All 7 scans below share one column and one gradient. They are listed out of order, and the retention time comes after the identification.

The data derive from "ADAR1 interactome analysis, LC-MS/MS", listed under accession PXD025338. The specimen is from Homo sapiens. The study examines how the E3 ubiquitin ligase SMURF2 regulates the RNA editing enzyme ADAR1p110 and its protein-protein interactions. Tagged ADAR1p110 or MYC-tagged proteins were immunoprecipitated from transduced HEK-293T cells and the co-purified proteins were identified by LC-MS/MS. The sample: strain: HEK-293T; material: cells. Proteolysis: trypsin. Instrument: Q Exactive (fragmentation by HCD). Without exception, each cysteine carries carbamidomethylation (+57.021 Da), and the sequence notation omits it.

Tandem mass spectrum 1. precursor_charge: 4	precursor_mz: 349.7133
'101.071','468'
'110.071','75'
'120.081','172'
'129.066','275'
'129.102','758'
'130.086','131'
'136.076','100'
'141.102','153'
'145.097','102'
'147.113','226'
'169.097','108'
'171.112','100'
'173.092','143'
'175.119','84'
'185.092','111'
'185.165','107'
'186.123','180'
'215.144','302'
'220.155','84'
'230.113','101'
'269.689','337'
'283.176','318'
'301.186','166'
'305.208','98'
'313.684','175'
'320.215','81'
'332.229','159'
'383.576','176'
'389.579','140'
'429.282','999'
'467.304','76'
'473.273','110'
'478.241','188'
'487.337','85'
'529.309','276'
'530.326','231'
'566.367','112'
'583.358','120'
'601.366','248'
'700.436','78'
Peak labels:
147.11 → y1
332.23 → y3
429.28 → y4
215.14 → y4^2+
530.33 → y5
601.37 → y6
301.19 → y6^2+
700.44 → y7
389.58 → y12^3+
129.07 → b2
230.11 → b3
129.10 → y1-18
130.09 → y1-17
583.36 → y6-18
101.07 → a2
145.10 → int AT-28
171.11 → int VA
173.09 → int AT
186.12 → int GK
283.18 → int PGK
566.37 → int PGKALV
Candidate peptides: {"GATPGKALVATPGKK": "near certain"}
Retention time: 23.0 min

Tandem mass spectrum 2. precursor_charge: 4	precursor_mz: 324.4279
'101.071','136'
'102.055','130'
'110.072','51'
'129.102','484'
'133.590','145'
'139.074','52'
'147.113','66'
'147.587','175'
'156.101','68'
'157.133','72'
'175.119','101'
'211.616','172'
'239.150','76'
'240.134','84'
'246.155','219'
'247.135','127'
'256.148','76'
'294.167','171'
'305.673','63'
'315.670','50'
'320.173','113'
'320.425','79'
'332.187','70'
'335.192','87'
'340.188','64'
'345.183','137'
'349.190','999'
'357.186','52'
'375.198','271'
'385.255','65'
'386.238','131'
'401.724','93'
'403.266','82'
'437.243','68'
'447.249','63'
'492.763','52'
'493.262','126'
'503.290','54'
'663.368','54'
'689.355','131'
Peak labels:
175.12 → y1
246.16 → y2
375.20 → y3
503.29 → y4
689.36 → y6
345.18 → y6^2+
401.72 → y7^2+
437.24 → y8^2+
294.17 → b2
147.59 → b2^2+
211.62 → b3^2+
493.26 → b4
247.14 → b4^2+
663.37 → b6
332.19 → b6^2+
357.19 → y3-18
492.76 → y9-17^2+
139.07 → b2-17^2+
320.17 → precursor-17^4+
101.07 → Imm-Q
102.06 → Imm-E
110.07 → Imm-H
320.43 → precursor-17^4+ isotope
Candidate peptides: {"RHQAIGEKEAR": "very likely"}
Retention time: 9.7 min

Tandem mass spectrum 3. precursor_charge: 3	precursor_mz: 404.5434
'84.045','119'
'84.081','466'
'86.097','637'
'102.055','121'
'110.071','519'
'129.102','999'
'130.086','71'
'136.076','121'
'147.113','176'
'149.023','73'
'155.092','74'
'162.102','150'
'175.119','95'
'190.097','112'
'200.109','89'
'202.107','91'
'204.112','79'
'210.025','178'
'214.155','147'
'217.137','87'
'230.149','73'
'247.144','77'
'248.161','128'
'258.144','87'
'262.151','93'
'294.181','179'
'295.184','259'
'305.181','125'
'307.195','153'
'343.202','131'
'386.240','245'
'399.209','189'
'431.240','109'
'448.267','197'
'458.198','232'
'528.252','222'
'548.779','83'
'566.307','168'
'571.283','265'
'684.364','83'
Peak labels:
175.12 → y1
262.15 → y2
399.21 → y3
200.11 → y3^2+
528.25 → y4
458.20 → b4
571.28 → b5
684.36 → b6
84.05 → Imm-E-18
86.10 → Imm-L/I
102.06 → Imm-E
110.07 → Imm-H
Candidate peptides: {"DRADLLEHSR": "near certain"}
Retention time: 27.0 min

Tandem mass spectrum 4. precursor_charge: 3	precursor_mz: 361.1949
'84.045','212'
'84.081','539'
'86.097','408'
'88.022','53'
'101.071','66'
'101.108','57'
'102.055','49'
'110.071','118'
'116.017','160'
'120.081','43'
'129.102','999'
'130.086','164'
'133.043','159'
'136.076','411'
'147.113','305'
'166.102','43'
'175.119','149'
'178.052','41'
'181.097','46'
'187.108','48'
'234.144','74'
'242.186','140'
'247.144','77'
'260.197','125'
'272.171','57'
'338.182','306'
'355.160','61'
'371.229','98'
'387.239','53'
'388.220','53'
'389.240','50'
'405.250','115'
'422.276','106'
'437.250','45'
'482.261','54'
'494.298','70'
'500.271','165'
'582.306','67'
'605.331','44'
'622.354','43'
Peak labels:
147.11 → y1
260.20 → y2
389.24 → y3
242.19 → b2
405.25 → b3
129.10 → y1-18
130.09 → y1-17
371.23 → y3-18
500.27 → y4-17
387.24 → b3-18
388.22 → b3-17
101.11 → a1
84.05 → Imm-E-18
84.08 → Imm-K-17
86.10 → Imm-L/I
101.07 → Imm-Q
102.06 → Imm-E
133.04 → Imm-C(cam)
136.08 → Imm-Y
Candidate peptides: {"KLYCQELK": "near certain"}
Retention time: 27.2 min

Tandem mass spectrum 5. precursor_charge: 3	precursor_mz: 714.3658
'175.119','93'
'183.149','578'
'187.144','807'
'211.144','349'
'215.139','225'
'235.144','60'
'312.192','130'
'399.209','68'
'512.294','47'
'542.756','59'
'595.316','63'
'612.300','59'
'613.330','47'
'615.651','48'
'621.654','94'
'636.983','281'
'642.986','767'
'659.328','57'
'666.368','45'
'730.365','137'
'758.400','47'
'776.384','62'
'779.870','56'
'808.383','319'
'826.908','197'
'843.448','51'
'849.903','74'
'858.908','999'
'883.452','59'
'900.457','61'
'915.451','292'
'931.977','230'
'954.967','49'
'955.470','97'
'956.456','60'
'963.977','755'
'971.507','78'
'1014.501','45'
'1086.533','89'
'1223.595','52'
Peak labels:
175.12 → y1
399.21 → y3
512.29 → y4
659.33 → y5
730.37 → y6
843.45 → y7
971.51 → y8
1086.53 → y9
1223.60 → y10
612.30 → y10^2+
779.87 → y13^2+
808.38 → y14^2+
858.91 → y15^2+
963.98 → y17^2+
642.99 → y17^3+
215.14 → b2
312.19 → b3
915.45 → b17^2+
666.37 → y6-64
776.38 → y14-64^2+
826.91 → y15-64^2+
849.90 → y15-18^2+
931.98 → y17-64^2+
954.97 → y17-18^2+
955.47 → y17-17^2+
187.14 → a2
183.15 → int LP-28
211.14 → int LP
Candidate peptides: {"TLPLTGSTFHDQIAM[Oxidation]LSHR": "near certain"}
Retention time: 55.7 min

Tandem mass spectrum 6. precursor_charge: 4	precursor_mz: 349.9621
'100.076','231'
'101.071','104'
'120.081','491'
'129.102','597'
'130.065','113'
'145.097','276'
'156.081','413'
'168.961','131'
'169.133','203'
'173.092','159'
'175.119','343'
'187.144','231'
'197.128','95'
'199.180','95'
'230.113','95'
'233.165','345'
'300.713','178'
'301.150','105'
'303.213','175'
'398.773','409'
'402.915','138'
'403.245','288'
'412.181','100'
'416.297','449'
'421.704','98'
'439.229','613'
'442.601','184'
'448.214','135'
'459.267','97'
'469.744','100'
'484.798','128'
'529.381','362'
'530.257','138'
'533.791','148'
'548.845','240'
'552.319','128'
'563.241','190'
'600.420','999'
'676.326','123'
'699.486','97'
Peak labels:
175.12 → y1
303.21 → y2
416.30 → y3
529.38 → y4
600.42 → y5
300.71 → y5^2+
699.49 → y6
398.77 → y7^2+
484.80 → y9^2+
548.85 → y10^2+
442.60 → y12^3+
173.09 → b2
301.15 → b3
145.10 → a2
169.13 → int PV-28
197.13 → int PV
230.11 → int TQ
101.07 → Imm-Q
Candidate peptides: {"ATQKGDPVAILKR": "near certain"}
Retention time: 33.3 min

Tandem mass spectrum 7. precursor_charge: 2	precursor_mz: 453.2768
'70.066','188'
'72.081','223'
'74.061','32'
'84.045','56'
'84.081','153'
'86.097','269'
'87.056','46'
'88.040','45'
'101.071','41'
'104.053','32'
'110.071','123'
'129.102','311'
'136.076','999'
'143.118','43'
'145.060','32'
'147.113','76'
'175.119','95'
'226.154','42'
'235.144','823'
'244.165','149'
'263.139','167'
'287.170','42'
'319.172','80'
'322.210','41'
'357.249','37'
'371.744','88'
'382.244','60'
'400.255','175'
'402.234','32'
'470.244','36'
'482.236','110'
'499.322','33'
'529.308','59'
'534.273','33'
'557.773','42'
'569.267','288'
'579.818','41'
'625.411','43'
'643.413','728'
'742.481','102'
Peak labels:
147.11 → y1
244.17 → y2
357.25 → y3
643.41 → y6
322.21 → y6^2+
742.48 → y7
371.74 → y7^2+
263.14 → b2
129.10 → y1-18
226.15 → y2-18
235.14 → a2
287.17 → int GTK
400.26 → int GTKL
70.07 → Imm-P
72.08 → Imm-V
74.06 → Imm-T
84.08 → Imm-K-17
86.10 → Imm-L/I
136.08 → Imm-Y
Candidate peptides: {"YVGTKLPK": "near certain"}
Retention time: 24.9 min